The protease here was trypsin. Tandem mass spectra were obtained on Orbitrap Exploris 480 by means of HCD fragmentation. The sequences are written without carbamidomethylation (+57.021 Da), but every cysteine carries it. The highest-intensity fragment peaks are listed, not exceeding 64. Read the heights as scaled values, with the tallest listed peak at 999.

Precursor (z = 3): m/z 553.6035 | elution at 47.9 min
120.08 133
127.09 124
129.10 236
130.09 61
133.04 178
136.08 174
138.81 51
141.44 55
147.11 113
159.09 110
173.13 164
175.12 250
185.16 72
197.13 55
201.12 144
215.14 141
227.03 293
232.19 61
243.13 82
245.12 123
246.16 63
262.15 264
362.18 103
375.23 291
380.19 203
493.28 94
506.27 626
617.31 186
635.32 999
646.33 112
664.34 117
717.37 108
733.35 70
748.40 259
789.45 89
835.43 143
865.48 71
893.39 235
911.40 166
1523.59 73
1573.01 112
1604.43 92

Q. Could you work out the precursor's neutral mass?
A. The value is 1657.789 Da, the product of (m/z − 1.00728) and 3.

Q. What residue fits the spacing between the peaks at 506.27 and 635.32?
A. Delta = 129.05; match: glutamate (E) (residue mass 129.04).

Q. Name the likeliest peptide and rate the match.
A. EIHLNGCSLEMLSR
Reliability: very strong

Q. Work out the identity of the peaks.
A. y5 = 635.32, y4 = 506.27, y3 = 375.23, y2 = 262.15, y6 = 748.40, y1 = 175.12, b8-H2O = 893.39, b3 = 380.19, y5-H2O = 617.31, imm C(cam) = 133.04, b8 = 911.40, internal SL-CO = 173.13, internal SL = 201.12, y7 = 835.43, a2 = 215.14, y2-NH3 = 245.12, b6 = 664.34, b6-H2O = 646.33, b3-H2O = 362.18, b4 = 493.28, b2 = 243.13